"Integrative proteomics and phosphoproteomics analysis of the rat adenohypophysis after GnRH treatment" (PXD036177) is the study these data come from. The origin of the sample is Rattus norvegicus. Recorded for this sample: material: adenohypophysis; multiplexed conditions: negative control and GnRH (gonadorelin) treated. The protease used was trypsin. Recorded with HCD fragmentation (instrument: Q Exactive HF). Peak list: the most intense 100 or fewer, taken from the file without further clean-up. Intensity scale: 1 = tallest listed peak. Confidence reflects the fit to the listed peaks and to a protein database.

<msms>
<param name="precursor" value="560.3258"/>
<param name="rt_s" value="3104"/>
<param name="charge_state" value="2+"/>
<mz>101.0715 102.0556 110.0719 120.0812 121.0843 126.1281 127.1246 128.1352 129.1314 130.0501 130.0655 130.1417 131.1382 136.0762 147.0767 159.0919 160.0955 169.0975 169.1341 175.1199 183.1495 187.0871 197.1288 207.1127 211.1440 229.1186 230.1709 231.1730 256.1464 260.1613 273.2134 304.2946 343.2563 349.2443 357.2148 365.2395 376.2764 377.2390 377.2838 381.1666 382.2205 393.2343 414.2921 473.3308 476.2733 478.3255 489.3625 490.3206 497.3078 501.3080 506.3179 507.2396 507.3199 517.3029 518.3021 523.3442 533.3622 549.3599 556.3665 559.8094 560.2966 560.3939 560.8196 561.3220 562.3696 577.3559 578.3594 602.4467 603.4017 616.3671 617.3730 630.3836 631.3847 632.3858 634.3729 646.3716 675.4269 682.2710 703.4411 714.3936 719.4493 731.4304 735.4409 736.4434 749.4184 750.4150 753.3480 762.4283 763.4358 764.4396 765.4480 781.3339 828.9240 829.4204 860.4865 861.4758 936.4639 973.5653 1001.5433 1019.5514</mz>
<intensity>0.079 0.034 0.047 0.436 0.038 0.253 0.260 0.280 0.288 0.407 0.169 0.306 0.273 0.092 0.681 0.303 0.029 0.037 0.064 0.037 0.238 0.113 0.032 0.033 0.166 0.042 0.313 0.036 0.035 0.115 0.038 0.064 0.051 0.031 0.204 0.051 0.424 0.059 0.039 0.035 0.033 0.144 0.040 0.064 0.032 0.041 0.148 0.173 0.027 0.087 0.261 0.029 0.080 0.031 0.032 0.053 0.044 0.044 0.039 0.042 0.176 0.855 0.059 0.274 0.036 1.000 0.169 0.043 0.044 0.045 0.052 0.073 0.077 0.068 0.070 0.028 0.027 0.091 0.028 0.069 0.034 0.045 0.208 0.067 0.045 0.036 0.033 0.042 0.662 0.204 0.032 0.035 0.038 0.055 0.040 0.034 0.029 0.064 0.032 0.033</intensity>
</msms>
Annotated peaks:
| m/z | ion |
|---|---|
| 147.08 | y1 |
| 260.16 | y2 |
| 357.21 | y3 |
| 393.23 | b1 |
| 506.32 | b2 |
| 577.36 | b3 |
| 763.44 | b4 |
| 860.49 | b5 |
| 973.57 | b6 |
| 365.24 | a1 |
| 478.33 | a2 |
| 549.36 | a3 |
| 735.44 | a4 |
| 183.15 | int(PL-CO) |
| 211.14 | int(PL) |
| 101.07 | imm. Q |
| 136.08 | imm. Y |
| 159.09 | imm. W |
| 230.17 | tag ion |
| 126.13 | reporter ion |
| 127.12 | reporter ion |
| 128.14 | reporter ion |
| 129.13 | reporter ion |
| 130.14 | reporter ion |
| 131.14 | reporter ion |
| 160.10 | imm. W 13C |
| 231.17 | tag ion 13C |
| 507.32 | b2 13C |
| 578.36 | b3 13C |
| 736.44 | a4 13C |
| 764.44 | b4 13C |
| 765.45 | b4 13C2 |
Leading candidate: (tmt)-YIAWPLQ
How sure: strong, 95%
Elemental formula: C53[13C]4H83N10[15N]O12; Precursor mass error: +3.9 ppm; Explained intensity: 55%; Backbone bonds with an ion: 6 of 6; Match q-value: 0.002; From protein: Glutathione S-transferase class-mu 26 kDa isozyme (P08515); Location: 198-204; Precursor neutral mass: 1118.637 Da; Cleavage: one end was not made by the enzyme; Order not fixed by the main ion series: none